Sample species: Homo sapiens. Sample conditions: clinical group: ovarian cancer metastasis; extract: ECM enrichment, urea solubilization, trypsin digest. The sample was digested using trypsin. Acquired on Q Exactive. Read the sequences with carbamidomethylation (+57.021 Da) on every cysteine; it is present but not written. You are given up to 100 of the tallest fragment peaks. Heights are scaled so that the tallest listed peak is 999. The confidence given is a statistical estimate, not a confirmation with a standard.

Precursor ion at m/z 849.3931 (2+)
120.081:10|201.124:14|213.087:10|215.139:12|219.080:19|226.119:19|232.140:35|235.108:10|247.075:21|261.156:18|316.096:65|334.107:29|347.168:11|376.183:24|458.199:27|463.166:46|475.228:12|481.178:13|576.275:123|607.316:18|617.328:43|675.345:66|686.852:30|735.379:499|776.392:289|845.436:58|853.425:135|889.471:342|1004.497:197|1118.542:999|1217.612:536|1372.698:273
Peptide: N(+0.98)MSFVNDLTVTQDGR
ID confidence: firm
PTMs: deamidation on N1; Theoretical neutral mass: 1696.7726 Da; Mass error: -0.6 ppm; Explained intensity: 72%; Bond coverage: 12 of 14; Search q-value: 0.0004; From protein: Adipocyte plasma membrane-associated protein (APMAP, Q9HDC9); Protein positions: 196-210; Species: Homo sapiens; Measured neutral mass: 1696.772 Da
Peak labels:
120.081,imm F
201.124,int(TV)
215.139,int(LT)
219.080,a2
232.140,y2
235.108,int(SF)
247.075,b2
316.096,b3-H2O
334.107,b3
347.168,y3
458.199,y4-NH3
463.166,b4-H2O
475.228,y4
481.178,b4
576.275,y5
675.345,y6
776.392,y7
889.471,y8
1004.497,y9
1118.542,y10
1217.612,y11